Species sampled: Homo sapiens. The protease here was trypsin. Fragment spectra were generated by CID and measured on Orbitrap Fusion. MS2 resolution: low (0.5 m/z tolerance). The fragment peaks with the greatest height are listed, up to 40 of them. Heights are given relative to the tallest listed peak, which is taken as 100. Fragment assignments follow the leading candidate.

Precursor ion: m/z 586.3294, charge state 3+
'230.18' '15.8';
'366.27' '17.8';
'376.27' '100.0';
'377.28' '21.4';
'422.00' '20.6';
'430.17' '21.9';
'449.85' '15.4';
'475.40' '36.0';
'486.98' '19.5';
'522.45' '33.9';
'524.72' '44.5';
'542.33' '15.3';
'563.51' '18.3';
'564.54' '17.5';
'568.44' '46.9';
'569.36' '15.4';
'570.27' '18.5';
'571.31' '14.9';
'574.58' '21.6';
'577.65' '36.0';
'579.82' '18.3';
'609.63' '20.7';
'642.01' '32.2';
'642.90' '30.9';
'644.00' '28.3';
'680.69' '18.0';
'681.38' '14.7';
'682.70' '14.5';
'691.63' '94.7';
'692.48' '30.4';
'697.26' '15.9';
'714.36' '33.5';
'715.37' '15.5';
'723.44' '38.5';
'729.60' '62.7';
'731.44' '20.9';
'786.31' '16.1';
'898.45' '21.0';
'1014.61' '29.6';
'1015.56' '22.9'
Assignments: 366.27 (y(4)(2+)), 376.27 (y(1)), 377.28 (y(1) M+1), 430.17 (y(5)(2+)), 449.85 (b(8)(2+)), 475.40 (y(2)), 486.98 (y(6)(2+)), 522.45 (y(7)(2+)), 577.65 (b(10)(2+)), 642.01 (b(11)(2+)), 691.63 (b(12)(2+)), 714.36 (b(6)), 715.37 (b(6) M+1), 731.44 (y(4)), 898.45 (b(8))
Top hit: QSQQLEALQQQVK[+229.1629]
Match probability: 99%
Other possibilities: -
PTMs: a TMT 6/10/11-plex tag on K13 | Molecular formula: C72[13C]4H130N21[15N]O25 | Intensity explained: 46% | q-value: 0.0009 | Organism: Homo sapiens | Neutral mass: 1755.966 Da